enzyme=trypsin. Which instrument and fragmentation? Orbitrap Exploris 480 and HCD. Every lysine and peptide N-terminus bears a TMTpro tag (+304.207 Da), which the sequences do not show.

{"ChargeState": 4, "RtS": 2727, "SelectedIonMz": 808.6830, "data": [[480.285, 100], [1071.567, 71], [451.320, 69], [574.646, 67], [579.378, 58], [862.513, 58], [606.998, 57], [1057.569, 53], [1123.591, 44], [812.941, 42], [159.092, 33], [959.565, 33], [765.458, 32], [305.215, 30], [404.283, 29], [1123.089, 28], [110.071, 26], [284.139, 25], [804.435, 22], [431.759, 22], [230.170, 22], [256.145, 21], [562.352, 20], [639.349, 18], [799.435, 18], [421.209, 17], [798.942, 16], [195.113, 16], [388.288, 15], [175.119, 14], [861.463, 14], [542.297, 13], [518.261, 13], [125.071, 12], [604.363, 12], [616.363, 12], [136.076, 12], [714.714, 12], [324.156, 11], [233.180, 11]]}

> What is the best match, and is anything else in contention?
VPDRGGRPNEIEPPPPEMPPWQK
Chance of being right: 0.99

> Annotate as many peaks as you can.
451.320: y1
579.378: y2
765.458: y3
862.513: y4
431.759: y4^2
959.565: y5
480.285: y5^2
804.435: y11^2
404.283: b1
616.363: b3
812.941: b12^2
542.297: b12^3
861.463: b13^2
574.646: b13^3
606.998: b14^3
639.349: b15^3
1071.567: b17^2
714.714: b17^3
562.352: y2-NH3
195.113: int PP
256.145: int PW-CO
284.139: int PW
324.156: int EPP
421.209: int EPPP
518.261: int PPPPE
159.092: imm(W)
305.215: intact tag

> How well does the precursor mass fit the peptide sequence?
The error is -3.9 ppm relative to the theoretical m/z of 808.6862.

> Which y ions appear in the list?
y1, y2, y3, y4, y5 and y11.

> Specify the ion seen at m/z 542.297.
The signal at m/z 542.297 is annotated b12^3: the first 12 residues (VPDRGGRPNEIE), charge 3+.